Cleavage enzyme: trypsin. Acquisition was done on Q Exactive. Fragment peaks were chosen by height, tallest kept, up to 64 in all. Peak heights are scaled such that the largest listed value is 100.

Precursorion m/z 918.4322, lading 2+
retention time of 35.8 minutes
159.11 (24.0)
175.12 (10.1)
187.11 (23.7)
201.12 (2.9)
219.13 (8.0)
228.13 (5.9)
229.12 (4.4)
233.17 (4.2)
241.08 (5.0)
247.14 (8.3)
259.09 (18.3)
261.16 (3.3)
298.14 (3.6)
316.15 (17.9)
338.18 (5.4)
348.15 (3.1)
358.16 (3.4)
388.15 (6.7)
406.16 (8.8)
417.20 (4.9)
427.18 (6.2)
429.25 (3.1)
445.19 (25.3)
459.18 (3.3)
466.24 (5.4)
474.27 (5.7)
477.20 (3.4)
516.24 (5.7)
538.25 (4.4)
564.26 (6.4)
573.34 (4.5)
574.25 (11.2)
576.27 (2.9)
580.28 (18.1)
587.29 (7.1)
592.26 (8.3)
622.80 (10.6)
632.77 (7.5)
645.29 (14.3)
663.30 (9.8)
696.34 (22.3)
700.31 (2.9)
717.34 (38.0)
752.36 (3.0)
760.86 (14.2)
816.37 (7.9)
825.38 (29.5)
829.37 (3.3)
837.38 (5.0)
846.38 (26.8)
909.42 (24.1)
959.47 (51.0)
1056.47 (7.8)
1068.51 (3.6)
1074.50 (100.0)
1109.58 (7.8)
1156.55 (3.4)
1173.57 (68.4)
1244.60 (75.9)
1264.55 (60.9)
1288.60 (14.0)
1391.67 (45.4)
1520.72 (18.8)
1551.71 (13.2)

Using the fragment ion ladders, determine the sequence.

The precursor, m/z 918.4322 with charge state 2+, has neutral mass 1834.850 Da.

y ions: C-terminus first, starting mass water plus a proton (19.018):
y1 175.12: +156.10 = R
y2 338.18: +163.06 = Y
y3 466.24: +128.06 = Q
y4 580.28: +114.04 = N
y5 717.34: +137.06 = H
y6 846.38: +129.04 = E
y7 959.47: +113.09 = L/I
y8 1074.50: +115.03 = D
y9 1173.57: +99.07 = V
y10 1244.60: +71.03 = A
y11 1391.67: +147.07 = F
y12 1520.72: +129.05 = E
From the last y ion up to MH+: 315.14 = possibly E + W (order not shown)

b ions in order from the N-terminus, measured from a proton (1.007):
b2 187.11: +186.10 = possibly S + V (order not shown)
b3 316.15: +129.04 = E
b4 445.19: +129.04 = E
b5 592.26: +147.07 = F
b6 663.30: +71.04 = A

From these steps alone: [186.10 Da]EEFAVDLEHNQYR. L = Leu or Ile.

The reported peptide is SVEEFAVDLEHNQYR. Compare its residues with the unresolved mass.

SV weighs 186.100, for the gap of 186.10.
Total: 1834.849 Da calculated, 1834.850 Da from the precursor.

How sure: 0.99
Peak annotations: {"159.11": "a2", "175.12": "y1", "187.11": "b2", "241.08": "int(EE-H2O)", "259.09": "int(EE)", "298.14": "b3-H2O", "316.15": "b3", "338.18": "y2", "348.15": "int(EFA)", "358.16": "int(VEE)", "388.15": "int(EEF-H2O)", "406.16": "int(EEF)", "417.20": "a4", "427.18": "b4-H2O", "445.19": "b4", "466.24": "y3", "477.20": "int(EEFA)", "564.26": "a5", "574.25": "b5-H2O", "580.28": "y4", "587.29": "y9 2+", "592.26": "b5", "622.80": "y10 2+", "645.29": "b6-H2O", "663.30": "b6", "696.34": "y11 2+", "700.31": "y5-NH3", "717.34": "y5", "760.86": "y12 2+", "816.37": "y13-H2O 2+", "825.38": "y13 2+", "846.38": "y6", "909.42": "prec-H2O 2+", "959.47": "y7", "1074.50": "y8", "1173.57": "y9", "1244.60": "y10", "1391.67": "y11", "1520.72": "y12"}